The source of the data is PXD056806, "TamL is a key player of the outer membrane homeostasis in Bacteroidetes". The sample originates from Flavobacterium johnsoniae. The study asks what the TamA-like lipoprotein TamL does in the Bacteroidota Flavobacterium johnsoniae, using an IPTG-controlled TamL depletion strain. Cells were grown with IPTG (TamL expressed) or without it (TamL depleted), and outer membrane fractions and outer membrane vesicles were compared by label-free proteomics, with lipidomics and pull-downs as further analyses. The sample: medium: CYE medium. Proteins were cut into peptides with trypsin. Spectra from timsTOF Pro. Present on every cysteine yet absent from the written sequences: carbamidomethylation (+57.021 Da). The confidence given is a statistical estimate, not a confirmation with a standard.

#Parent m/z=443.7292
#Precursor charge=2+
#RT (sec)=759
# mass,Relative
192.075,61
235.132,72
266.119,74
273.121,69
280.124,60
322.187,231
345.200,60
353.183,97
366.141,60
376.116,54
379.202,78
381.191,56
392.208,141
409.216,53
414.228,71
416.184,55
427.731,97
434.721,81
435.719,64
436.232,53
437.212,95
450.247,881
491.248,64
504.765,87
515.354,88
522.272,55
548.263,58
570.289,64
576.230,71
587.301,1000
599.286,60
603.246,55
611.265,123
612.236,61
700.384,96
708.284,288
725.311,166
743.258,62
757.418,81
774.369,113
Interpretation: EGLHQFR (almost certain)
PTMs: none
Molecular formula: C39H59N13O11
Theoretical neutral mass: 885.4457 Da
Mass error: -2.1 ppm
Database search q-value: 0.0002
Order not fixed by the main ion series: F6-R7
Labelled peaks: 322.187: y2, 379.202: y6++, 409.216: a4, 434.721: p-H2O++, 436.232: internal-GLHQ, 437.212: b4, 450.247: y3, 570.289: y4-NH3, 587.301: y4, 700.384: y5, 757.418: y6